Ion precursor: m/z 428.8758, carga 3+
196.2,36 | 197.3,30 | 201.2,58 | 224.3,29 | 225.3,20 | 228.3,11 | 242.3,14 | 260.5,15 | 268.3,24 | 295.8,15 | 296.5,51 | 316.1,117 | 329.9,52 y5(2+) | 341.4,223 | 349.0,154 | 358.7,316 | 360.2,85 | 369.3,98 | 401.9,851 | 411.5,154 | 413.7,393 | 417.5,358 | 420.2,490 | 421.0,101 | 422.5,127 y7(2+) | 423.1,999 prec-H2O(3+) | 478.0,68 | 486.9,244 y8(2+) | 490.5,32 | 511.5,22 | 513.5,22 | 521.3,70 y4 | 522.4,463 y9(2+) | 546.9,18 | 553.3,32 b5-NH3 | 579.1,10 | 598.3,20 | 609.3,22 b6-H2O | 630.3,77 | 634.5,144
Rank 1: QLAEQGHQM[Oxidation]AR, probability 99%
Elemental formula: C51H85N19O18S
Monoisotopic mass: 1283.6041 Da
Neutral mass: 1283.606 Da
Residues whose order the peaks leave open: Q1-L2, Q5-G6, Q8-R11

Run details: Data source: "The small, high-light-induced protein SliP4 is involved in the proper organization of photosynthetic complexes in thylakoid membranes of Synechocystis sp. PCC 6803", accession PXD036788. Derived from Synechocystis sp. PCC 6803. Proteolysis: trypsin. Instrument used: LTQ Orbitrap Velos. Low-resolution MS/MS; allow 0.5 m/z on fragment masses.